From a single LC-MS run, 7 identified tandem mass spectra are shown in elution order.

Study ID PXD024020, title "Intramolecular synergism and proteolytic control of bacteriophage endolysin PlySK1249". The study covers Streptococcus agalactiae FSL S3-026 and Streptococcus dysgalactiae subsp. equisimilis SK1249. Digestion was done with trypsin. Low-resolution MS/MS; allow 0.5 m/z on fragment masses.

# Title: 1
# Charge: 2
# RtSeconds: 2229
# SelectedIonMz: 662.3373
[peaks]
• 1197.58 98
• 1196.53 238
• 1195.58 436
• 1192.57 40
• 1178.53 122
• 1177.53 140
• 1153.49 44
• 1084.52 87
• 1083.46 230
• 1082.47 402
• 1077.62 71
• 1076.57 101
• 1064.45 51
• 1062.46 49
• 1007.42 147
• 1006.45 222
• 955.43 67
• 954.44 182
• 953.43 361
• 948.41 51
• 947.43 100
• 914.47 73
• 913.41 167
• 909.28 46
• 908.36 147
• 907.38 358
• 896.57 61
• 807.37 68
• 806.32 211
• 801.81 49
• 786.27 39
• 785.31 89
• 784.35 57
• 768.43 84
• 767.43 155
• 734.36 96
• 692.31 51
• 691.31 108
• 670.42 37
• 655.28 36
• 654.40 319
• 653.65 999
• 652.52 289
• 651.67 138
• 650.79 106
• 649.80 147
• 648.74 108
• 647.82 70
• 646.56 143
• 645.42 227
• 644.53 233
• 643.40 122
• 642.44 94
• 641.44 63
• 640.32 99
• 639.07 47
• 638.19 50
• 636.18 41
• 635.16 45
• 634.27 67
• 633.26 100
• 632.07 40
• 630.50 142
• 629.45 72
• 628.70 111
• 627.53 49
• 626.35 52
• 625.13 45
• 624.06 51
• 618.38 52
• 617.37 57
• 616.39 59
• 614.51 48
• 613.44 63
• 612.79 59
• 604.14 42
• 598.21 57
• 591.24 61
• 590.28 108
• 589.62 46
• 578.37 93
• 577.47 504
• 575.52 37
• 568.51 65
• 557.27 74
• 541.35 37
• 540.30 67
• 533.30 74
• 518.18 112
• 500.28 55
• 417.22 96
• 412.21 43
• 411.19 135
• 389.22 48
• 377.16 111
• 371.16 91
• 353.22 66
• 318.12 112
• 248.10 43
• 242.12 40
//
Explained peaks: y2 = 248.10 | y5 = 654.40 | y6 = 767.43 | y8 = 953.43 | y9 = 1082.47 | y10 = 1195.58 | b2 = 242.12 | b3 = 371.16 | b5 = 557.27 | b6 = 670.42 | b7 = 784.35 | b8 = 913.41 | b9 = 1076.57 | b10 = 1177.53 | y9-H2O = 1064.45 | b3-H2O = 353.22 | y3 or b4-NH3 = 411.19 | precursor-H2O 2+ = 653.65 | y5 iso1 = 655.28 | y6 iso1 = 768.43 | b8 iso1 = 914.47 | y8 iso1 = 954.44 | b9 iso1 = 1077.62 | y9 iso1 = 1083.46 | y10 iso1 = 1196.53
Possible identities:
- KLEGEINEYTK | probable
PTMs: none; Matched intensity: 39%; Cleavages seen: 9 of 10

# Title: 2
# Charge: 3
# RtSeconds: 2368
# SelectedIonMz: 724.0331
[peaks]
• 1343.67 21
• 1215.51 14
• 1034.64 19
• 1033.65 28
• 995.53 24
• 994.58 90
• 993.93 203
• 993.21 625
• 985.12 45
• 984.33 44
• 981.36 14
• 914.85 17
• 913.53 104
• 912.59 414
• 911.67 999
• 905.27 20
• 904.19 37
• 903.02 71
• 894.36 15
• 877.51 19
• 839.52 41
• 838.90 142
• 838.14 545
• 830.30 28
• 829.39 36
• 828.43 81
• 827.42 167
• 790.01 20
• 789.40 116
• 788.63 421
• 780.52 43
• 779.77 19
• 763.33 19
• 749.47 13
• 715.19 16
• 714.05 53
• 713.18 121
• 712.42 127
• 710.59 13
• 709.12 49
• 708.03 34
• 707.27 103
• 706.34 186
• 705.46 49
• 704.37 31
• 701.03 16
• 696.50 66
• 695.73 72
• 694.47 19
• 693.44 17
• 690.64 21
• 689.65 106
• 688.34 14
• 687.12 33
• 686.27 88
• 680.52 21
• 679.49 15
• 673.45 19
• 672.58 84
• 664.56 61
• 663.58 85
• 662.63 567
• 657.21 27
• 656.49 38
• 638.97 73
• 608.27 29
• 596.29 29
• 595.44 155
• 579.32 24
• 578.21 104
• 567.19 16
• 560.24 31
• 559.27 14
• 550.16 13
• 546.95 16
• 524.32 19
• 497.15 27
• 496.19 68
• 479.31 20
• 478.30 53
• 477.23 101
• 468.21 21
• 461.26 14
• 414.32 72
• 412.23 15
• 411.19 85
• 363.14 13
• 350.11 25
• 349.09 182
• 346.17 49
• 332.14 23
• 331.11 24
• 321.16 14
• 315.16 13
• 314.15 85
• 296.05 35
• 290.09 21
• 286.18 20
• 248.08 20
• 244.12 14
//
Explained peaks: y8 = 827.42 | y8 2+ = 414.32 | y12 2+ = 638.97 | y15 2+ = 788.63 | y16 2+ = 838.14 | y17 2+ = 911.67 | y18 2+ = 993.21 | y18 3+ = 662.63 | y19 3+ = 686.27 | b3 = 349.09 | b4 = 496.19 | b12 = 1343.67 | b12 2+ = 672.58 | b3-H2O = 331.11 | b5-NH3 = 578.21 | y11 2+ or b5 = 595.44 | b3 iso1 = 350.11 | b4 iso1 = 497.15 | b5-NH3 iso1 = 579.32 | y8 iso1 = 828.43
Possible identities:
- NAYFVNANSPHKPGVVDANR | secure
PTMs: none; Matched intensity: 53%; Cleavages seen: 7 of 19

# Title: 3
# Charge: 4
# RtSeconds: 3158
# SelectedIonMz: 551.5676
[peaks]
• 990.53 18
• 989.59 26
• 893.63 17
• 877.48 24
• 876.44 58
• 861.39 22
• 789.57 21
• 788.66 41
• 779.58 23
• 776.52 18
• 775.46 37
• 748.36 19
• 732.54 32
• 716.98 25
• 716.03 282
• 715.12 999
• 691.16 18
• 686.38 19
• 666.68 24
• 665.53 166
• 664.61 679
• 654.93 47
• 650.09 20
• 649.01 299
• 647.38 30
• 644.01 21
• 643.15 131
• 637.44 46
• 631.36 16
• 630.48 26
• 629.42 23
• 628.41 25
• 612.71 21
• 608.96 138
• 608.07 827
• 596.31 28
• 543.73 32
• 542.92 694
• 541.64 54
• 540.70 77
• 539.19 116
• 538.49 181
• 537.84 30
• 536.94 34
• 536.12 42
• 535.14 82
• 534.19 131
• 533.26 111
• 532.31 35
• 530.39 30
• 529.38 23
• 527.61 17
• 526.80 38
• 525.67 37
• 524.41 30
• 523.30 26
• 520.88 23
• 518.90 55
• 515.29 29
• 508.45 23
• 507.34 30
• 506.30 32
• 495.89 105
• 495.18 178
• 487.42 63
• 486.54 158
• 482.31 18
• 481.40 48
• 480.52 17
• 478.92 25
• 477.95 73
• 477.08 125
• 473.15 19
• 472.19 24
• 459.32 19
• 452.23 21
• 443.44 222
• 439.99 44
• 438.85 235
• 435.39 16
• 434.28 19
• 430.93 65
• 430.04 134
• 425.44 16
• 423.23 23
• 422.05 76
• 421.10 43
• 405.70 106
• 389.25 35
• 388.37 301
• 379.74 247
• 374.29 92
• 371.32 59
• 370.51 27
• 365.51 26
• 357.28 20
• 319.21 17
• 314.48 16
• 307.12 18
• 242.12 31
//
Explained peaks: y11 2+ = 608.07 | y11 3+ = 405.70 | y12 2+ = 664.61 | y12 3+ = 443.44 | y13 2+ = 715.12 | y13 3+ = 477.08 | b2 = 242.12 | b6 = 628.41 | b7 = 775.46 | b7 2+ = 388.37 | b8 = 876.44 | b8 2+ = 438.85 | b9 = 989.59 | b9 2+ or y9 2+ = 495.18 | b7 iso1 = 776.52 | b8 iso1 = 877.48 | b9 iso1 = 990.53
Possible identities:
- LKGTNNFTIIINSTVKNPTK | probable
PTMs: none; Matched intensity: 43%; Cleavages seen: 5 of 19

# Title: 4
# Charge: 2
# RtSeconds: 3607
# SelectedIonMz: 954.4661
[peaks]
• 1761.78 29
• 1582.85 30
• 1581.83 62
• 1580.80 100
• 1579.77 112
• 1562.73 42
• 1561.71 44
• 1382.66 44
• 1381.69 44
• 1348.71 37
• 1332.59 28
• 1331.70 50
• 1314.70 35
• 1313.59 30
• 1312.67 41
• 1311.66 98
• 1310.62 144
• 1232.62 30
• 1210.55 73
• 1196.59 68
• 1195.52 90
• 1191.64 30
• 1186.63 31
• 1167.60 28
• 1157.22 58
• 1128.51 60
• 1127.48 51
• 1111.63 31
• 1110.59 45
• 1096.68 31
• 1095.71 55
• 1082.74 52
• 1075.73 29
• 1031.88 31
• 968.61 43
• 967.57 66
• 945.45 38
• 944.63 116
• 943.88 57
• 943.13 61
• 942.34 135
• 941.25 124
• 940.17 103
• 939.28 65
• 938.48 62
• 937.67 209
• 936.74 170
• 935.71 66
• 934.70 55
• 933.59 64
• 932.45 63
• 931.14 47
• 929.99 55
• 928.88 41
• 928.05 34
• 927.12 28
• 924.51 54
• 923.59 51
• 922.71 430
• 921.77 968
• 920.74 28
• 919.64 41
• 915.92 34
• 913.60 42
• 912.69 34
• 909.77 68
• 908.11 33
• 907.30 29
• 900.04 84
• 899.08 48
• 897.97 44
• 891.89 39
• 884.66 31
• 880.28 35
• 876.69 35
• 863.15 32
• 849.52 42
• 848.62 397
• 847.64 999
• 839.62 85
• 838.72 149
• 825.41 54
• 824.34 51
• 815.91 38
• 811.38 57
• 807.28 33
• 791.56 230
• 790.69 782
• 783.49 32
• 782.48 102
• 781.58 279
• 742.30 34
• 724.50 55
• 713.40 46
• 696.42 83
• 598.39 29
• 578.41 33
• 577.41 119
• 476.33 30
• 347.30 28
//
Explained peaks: y3 = 347.30 | y4 = 476.33 | y5 = 577.41 | y6 = 724.50 | y8 = 967.57 | y10 = 1195.52 | y11 = 1310.62 | y12 = 1381.69 | y14 = 1579.77 | y14 2+ = 790.69 | y15 2+ = 847.64 | b6 = 598.39 | b7 = 713.40 | b9 = 941.25 | b10 = 1127.48 | b12 = 1331.70 | b16 = 1761.78 | b7-NH3 = 696.42 | b9-NH3 = 924.51 | b10-NH3 = 1110.59 | b11-NH3 = 1167.60 | b12-NH3 = 1314.70 | y7 or y14-H2O 2+ = 781.58 | y5 iso1 = 578.41 | y8 iso1 = 968.61 | b10-NH3 iso1 = 1111.63 | y10 iso1 = 1196.59 | y11 iso1 = 1311.66 | b12 iso1 = 1332.59 | y12 iso1 = 1382.66 | y14 iso1 = 1580.80
Possible identities:
- TINPTADNNWGFTESIK | secure
PTMs: none; Matched intensity: 40%; Cleavages seen: 12 of 16

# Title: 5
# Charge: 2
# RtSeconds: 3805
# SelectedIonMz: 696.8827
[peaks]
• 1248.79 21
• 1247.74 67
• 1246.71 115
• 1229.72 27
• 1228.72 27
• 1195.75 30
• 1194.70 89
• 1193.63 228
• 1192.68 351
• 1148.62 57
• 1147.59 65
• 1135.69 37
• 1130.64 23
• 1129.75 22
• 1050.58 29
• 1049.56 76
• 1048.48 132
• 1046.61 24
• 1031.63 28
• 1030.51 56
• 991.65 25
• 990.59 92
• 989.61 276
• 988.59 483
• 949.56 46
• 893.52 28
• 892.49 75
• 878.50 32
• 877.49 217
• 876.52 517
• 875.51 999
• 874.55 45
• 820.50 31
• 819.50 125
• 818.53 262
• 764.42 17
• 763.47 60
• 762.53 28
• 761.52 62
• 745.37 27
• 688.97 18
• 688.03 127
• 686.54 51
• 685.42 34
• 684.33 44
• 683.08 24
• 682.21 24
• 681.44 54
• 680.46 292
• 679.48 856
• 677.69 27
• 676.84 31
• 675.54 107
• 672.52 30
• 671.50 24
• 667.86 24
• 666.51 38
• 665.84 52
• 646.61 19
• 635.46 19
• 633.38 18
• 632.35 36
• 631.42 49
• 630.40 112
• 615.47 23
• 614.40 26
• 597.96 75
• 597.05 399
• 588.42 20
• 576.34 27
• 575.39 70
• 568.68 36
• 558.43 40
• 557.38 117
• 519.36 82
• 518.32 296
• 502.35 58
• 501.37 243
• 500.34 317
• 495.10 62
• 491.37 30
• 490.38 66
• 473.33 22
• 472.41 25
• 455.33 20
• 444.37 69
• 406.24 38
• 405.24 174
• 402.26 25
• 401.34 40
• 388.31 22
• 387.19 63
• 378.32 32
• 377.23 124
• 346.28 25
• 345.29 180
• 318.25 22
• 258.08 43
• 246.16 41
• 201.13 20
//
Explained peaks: y2 = 246.16 | y3 = 345.29 | y4 = 444.37 | y5 = 501.37 | y6 = 630.40 | y7 = 761.52 | y8 = 818.53 | y9 = 875.51 | y10 = 988.59 | y11 = 1135.69 | y12 = 1192.68 | y12 2+ = 597.05 | b2 = 201.13 | b3 = 258.08 | b4 = 405.24 | b5 = 518.32 | b6 = 575.39 | b8 = 763.47 | b9 = 892.49 | b10 = 949.56 | b11 = 1048.48 | b12 = 1147.59 | b13 = 1246.71 | b4-H2O = 387.19 | b5-H2O = 500.34 | b6-H2O = 557.38 | b7-H2O = 614.40 | b8-H2O = 745.37 | b11-H2O = 1030.51 | b13-H2O = 1228.72 | a4 = 377.23 | a5 = 490.38 | precursor-H2O 2+ = 688.03 | b4-H2O iso1 = 388.31 | b4 iso1 = 406.24 | y5 iso1 = 502.35 | b5 iso1 = 519.36 | b6-H2O iso1 = 558.43 | b6 iso1 = 576.34 | y6 iso1 = 631.42 | y7 iso1 = 762.53 | b8 iso1 = 764.42 | y8 iso1 = 819.50 | y9 iso1 = 876.52 | b9 iso1 = 893.52 | y10 iso1 = 989.61 | b11-H2O iso1 = 1031.63 | b11 iso1 = 1049.56 | b12 iso1 = 1148.62 | y12 iso1 = 1193.63 | b13 iso1 = 1247.74
Possible identities:
- TVGFIGGMEGVVVK | secure
PTMs: none; Matched intensity: 70%; Cleavages seen: 12 of 13

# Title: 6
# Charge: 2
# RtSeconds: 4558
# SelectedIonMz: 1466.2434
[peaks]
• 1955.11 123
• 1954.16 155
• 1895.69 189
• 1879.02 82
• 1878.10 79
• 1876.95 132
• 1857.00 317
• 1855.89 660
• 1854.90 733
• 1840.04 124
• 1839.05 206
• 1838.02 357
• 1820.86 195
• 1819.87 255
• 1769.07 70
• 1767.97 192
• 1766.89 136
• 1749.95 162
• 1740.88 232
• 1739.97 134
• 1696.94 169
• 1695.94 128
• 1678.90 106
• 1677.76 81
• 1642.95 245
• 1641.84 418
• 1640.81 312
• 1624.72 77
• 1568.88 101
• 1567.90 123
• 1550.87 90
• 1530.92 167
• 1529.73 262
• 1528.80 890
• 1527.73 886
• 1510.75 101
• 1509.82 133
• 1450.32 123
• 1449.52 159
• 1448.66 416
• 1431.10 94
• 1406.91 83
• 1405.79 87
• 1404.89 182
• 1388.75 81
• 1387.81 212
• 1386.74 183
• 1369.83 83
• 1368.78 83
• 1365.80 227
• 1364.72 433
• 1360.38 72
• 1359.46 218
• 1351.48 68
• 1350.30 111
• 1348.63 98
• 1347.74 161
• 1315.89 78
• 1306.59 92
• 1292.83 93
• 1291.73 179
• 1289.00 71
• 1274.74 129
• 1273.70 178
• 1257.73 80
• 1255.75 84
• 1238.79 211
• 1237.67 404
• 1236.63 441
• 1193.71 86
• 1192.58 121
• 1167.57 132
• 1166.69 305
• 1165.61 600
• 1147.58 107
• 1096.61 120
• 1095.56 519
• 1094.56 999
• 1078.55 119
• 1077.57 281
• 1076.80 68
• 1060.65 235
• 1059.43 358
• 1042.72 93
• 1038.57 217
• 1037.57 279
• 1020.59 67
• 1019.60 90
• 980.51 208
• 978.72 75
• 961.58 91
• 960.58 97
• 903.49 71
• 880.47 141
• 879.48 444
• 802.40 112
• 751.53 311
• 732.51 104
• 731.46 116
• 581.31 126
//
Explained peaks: y5 = 581.31 | y7 = 751.53 | y9 = 879.48 | y10 = 980.51 | y11 = 1037.57 | y12 = 1094.56 | y13 = 1165.61 | y14 = 1236.63 | y15 = 1364.72 | y16 = 1527.73 | y17 = 1640.81 | y18 = 1739.97 | y19 = 1854.90 | y28 2+ = 1359.46 | b11 = 1077.57 | b12 = 1192.58 | b13 = 1291.73 | b14 = 1404.89 | b15 = 1567.90 | b16 = 1695.94 | b17 = 1766.89 | b18 = 1838.02 | y13-H2O = 1147.58 | b7-H2O = 731.46 | b8-H2O = 802.40 | b9-H2O = 903.49 | b10-H2O = 960.58 | b13-H2O = 1273.70 | b14-H2O = 1386.74 | b14-NH3 = 1387.81 | b15-NH3 = 1550.87 | b16-NH3 = 1678.90 | b17-NH3 = 1749.95 | b18-H2O = 1819.87 | b19-H2O = 1876.95 | y9 iso1 = 880.47 | y11 iso1 = 1038.57 | b11 iso1 = 1078.55 | y12 iso1 = 1095.56 | y13 iso1 = 1166.69 | b12 iso1 = 1193.71 | y14 iso1 = 1237.67 | b13 iso1 = 1292.83 | y15 iso1 = 1365.80 | b14-NH3 iso1 = 1388.75 | b14 iso1 = 1405.79 | y16 iso1 = 1528.80 | b15 iso1 = 1568.88 | b18-H2O iso1 = 1820.86 | b18 iso1 = 1839.05 | y19 iso1 = 1855.89 | b19-H2O iso1 = 1878.10
Possible identities:
- TIAATQYATGVDVIYQAAGGTGAGIFSEAK | secure
PTMs: none; Matched intensity: 67%; Cleavages seen: 14 of 29

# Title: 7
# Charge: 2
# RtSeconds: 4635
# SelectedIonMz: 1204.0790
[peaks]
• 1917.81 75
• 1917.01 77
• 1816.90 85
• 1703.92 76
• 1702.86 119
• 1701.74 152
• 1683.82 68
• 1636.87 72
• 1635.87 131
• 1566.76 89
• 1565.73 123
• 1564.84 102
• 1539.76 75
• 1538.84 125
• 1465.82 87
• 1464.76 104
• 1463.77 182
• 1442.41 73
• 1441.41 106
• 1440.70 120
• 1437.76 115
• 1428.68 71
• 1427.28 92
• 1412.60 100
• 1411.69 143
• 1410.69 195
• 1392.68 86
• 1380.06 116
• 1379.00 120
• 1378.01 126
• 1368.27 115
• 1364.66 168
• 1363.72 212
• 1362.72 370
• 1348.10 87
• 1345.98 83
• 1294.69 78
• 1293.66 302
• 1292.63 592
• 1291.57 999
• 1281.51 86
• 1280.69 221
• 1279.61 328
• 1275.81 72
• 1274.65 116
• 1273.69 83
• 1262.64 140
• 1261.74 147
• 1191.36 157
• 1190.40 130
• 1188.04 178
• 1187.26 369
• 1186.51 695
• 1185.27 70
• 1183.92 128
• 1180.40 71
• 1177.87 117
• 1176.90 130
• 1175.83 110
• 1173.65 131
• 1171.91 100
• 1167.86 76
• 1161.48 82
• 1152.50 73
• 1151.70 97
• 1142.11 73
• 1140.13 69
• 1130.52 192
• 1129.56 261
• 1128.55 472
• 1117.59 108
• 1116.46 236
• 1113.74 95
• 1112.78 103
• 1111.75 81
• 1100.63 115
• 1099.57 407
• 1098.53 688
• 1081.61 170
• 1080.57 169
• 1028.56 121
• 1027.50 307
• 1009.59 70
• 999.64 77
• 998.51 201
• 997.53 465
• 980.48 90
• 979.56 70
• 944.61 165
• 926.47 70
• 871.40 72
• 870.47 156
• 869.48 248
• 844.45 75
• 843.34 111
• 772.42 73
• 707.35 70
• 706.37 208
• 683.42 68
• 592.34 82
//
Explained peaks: y6 = 592.34 | y7 = 706.37 | y8 = 869.48 | y9 = 997.53 | y10 = 1128.55 | y11 = 1291.57 | y12 = 1362.72 | y13 = 1463.77 | y14 = 1564.84 | y15 = 1635.87 | b7 = 772.42 | b8 = 843.34 | b9 = 944.61 | b11 = 1116.46 | b12 = 1279.61 | b13 = 1410.69 | b14 = 1538.84 | b15 = 1701.74 | b17 = 1917.01 | y9-H2O = 979.56 | y9-NH3 = 980.48 | b9-H2O = 926.47 | b10-H2O = 1027.50 | b11-H2O = 1098.53 | b13-H2O = 1392.68 | b15-H2O = 1683.82 | y7 iso1 = 707.35 | b8 iso1 = 844.45 | y8 iso1 = 870.47 | y9 iso1 = 998.51 | b10-H2O iso1 = 1028.56 | b11-H2O iso1 = 1099.57 | b11 iso1 = 1117.59 | y10 iso1 = 1129.56 | b12 iso1 = 1280.69 | y11 iso1 = 1292.63 | y12 iso1 = 1363.72 | b13 iso1 = 1411.69 | y13 iso1 = 1464.76 | b14 iso1 = 1539.76 | y14 iso1 = 1565.73 | y15 iso1 = 1636.87 | b15 iso1 = 1702.86 | b17 iso1 = 1917.81
Possible identities:
- DVTDVLEATTAYMQYNTTGSVK | secure
PTMs: none; Matched intensity: 57%; Cleavages seen: 11 of 21